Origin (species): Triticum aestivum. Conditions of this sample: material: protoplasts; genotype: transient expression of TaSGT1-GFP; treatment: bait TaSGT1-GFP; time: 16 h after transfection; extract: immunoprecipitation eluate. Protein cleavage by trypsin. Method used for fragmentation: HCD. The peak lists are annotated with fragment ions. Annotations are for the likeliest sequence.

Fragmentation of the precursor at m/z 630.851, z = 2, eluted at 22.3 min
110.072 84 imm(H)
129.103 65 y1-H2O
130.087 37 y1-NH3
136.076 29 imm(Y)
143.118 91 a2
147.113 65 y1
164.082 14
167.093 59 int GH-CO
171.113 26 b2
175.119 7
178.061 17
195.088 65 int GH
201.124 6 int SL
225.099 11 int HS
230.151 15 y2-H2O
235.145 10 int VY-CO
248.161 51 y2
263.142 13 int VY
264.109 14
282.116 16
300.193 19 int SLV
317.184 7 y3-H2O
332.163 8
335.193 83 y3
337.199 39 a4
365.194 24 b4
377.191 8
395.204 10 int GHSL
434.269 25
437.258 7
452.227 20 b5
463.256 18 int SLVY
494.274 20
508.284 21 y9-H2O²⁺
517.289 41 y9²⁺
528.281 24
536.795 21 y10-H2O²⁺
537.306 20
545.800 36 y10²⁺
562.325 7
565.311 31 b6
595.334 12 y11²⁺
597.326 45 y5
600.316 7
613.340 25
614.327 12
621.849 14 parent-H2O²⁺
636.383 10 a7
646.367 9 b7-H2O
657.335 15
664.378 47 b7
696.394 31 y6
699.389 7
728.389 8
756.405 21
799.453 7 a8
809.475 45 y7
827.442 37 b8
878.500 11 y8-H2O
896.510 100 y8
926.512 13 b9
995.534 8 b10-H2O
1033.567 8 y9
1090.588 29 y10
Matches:
#1 AVGHSLVYVSTK (prob. 99%)
PTMs: none; Theoretical neutral mass: 1259.6874 Da; Intensity explained: 84%; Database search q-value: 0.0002